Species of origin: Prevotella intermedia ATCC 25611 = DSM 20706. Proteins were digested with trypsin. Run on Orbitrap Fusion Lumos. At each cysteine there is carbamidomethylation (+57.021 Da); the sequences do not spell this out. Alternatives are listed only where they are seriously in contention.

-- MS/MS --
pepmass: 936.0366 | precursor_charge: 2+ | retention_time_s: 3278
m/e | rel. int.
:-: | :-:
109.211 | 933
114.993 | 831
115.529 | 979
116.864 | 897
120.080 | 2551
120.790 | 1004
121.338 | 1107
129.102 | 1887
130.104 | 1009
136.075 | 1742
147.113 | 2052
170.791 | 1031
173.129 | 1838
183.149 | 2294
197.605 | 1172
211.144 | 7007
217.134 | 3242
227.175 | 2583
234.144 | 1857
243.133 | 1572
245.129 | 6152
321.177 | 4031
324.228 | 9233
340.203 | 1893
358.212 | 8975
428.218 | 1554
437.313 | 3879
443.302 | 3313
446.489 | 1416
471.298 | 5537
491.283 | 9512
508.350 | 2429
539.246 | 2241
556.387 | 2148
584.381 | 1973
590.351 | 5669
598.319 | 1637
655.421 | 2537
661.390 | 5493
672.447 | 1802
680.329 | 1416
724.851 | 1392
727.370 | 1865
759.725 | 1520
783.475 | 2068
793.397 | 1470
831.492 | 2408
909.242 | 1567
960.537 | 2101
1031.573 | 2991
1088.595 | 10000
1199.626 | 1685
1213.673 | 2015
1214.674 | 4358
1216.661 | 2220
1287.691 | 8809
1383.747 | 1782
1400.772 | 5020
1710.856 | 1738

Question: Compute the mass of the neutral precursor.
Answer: Using (m/z − 1.00728) × 2, the mass is 1870.059 Da.

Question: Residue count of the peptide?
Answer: The peptide has 19 residues.

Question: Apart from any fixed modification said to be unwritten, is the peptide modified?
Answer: No, none.

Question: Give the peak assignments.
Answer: 147.113 (y(1) +K) | 234.144 (y(2) +S) | 321.177 (y(3) +S) | 491.283 (y(5) +GL) | 590.351 (y(6) +V) | 661.390 (y(7) +A) | 831.492 (y(9) +GI) | 960.537 (y(10) +E) | 1031.573 (y(11) +A) | 1088.595 (y(12) +G) | 1216.661 (y(13) +Q) | 1287.691 (y(14) +A) | 1400.772 (y(15) +L) | 245.129 (b(2) +FP) | 358.212 (b(3) +L) | 471.298 (b(4) +L) | 584.381 (b(5) +L) | 655.421 (b(6) +A) | 783.475 (b(7) +Q) | 129.102 (y(1)-H2O) | 1199.626 (y(13)-NH3) | 1383.747 (y(15)-NH3) | 340.203 (b(3)-H2O) | 217.134 (a(2)) | 443.302 (a(4)) | 556.387 (a(5)) | 183.149 (int(PL-CO)) | 211.144 (int(PL)) | 227.175 (int(LL)) | 324.228 (int(PLL)) | 437.313 (int(PLLL)) | 508.350 (int(PLLLA)) | 120.080 (immonium F)

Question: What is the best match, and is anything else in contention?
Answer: FPLLLAQGAEGIAVGLSSK
Conf.: confident